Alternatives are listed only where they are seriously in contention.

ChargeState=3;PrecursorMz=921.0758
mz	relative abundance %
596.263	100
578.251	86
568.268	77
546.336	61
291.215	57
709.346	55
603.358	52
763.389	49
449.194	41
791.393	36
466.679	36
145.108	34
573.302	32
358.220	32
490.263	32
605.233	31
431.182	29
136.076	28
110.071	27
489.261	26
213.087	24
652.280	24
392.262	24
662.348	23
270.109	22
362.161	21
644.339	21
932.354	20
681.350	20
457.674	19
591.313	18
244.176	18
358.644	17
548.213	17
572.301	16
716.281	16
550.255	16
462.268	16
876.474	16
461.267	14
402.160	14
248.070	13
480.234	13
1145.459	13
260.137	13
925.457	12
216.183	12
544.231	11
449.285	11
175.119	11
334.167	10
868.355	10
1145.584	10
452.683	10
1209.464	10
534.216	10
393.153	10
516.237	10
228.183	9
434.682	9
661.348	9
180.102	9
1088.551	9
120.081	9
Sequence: [iTRAQ4plex]-DM[Oxidation]HGDSEYNIM[Oxidation]FGPDIC[Carbamidomethyl]GPGTK[iTRAQ4plex]
Reliability: 0.99
Mods: an iTRAQ 4-plex tag on the N-terminus, oxidation on M2, oxidation on M11, carbamidomethylation on C17 and an iTRAQ 4-plex tag on K22 | Formula: C111[13C]6H177N29[15N]2O40S3 | Protein: Calreticulin (Calr, P14211) | Protein positions: 121-142 | Measured neutral mass: 2760.206 Da | Order taken from the database: M2-H3, G4-D5, I10-F12, P14-D15
Fragment annotation:
110.071  immonium H
120.081  immonium F
136.076  immonium Y
145.108  whole tag
260.137  b1
270.109  internal GPD
291.215  y1
358.644  b5²⁺
392.262  y2
393.153  b6-H2O²⁺
402.160  b6²⁺
449.285  y3
457.674  b7-H2O²⁺
466.679  b7²⁺
480.234  b3-CH4SO
516.237  a3
544.231  b3
546.336  y4
548.213  b8²⁺
603.358  y5
605.233  b9²⁺
652.280  b5-CH4SO
716.281  b5
763.389  y6
868.355  b7-CH4SO
876.474  y7
932.354  b7
1088.551  y9
1145.459  b9-CH4SO
1145.584  y10
1209.464  b9

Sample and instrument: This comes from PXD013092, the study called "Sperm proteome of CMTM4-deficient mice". The sample under study is from Mus musculus. Conditions of this sample: material: sperm; itraq mix: Cmtm4 knockout and wild type. Digestion protease: trypsin. The data come from Q Exactive.